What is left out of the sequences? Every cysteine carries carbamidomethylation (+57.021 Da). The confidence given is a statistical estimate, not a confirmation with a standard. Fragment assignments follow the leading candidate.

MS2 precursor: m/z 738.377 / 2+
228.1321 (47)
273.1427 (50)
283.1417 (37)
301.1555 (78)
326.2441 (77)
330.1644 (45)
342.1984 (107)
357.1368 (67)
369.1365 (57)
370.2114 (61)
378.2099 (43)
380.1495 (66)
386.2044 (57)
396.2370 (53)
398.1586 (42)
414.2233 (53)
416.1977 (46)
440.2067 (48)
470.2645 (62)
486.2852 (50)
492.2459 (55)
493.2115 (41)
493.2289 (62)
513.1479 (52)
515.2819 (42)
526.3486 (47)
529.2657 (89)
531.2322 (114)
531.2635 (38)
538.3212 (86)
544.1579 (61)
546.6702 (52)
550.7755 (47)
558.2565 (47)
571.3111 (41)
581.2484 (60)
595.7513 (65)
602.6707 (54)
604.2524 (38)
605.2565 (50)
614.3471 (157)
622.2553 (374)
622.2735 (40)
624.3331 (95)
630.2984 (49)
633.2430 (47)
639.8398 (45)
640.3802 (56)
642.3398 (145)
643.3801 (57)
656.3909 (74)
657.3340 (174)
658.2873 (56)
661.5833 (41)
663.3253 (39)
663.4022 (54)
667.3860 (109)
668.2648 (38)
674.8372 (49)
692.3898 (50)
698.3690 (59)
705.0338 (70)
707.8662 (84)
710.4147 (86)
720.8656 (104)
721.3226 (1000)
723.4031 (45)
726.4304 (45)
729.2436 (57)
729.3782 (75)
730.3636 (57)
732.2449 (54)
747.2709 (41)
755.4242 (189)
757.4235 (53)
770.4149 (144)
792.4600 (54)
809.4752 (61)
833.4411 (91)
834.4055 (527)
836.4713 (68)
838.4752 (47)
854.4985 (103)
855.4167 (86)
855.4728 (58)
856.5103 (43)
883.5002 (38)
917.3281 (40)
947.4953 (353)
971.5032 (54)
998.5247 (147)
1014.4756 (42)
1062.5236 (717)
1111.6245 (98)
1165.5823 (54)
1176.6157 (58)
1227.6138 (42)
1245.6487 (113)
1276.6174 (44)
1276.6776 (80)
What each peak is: 721.3226 (y6), 1062.5236 (y9), 834.4055 (y7), 622.2553 (y5), 947.4953 (y8), 755.4242 (b8), 614.3471 (a7), 998.5247 (y9-CH4SO), 642.3398 (b7), 770.4149 (y7-CH4SO), 342.1984 (int(LDL)), 854.4985 (b9), 624.3331 (b7-H2O), 529.2657 (b6), 1276.6776 (y11), 301.1555 (b4), 326.2441 (int(LLV)), 729.3782 (parent-H2O++), 836.4713 (b9-H2O), 558.2565 (y5-CH4SO), 330.1644 (int(TLD)), 1227.6138 (b12-NH3), 493.2115 (y4), 883.5002 (y8-CH4SO), 604.2524 (y5-H2O), 283.1417 (b4-H2O)
Top candidate: AGATLDLLVENM[Oxidation]GR
Reliability: 99%
Could also be: none
Calculated monoisotopic mass: 1474.7450 Da | Share of listed intensity explained: 52% | Cleavages seen: 8 of 13 | Protein match: Beta-galactosidase (GLB1, Q58D55) | Neutral mass: 1474.739 Da

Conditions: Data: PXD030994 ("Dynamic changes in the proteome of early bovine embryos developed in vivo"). The material is from Bos taurus. Embryo pools lysed, reduced, alkylated and Trypsin/LysC digested with PreOmics iST kit; one embryo-equivalent (~300 ng) on Aurora C18 nanoLC column, 120 min gradient, timsTOF Pro DDA-PASEF; spectral counting quantification. The sample: strain: Holstein (donor dams); material: pooled embryos; setting: developed in vivo; time: blastocyst. enzyme=trypsin. Instrument = timsTOF Pro.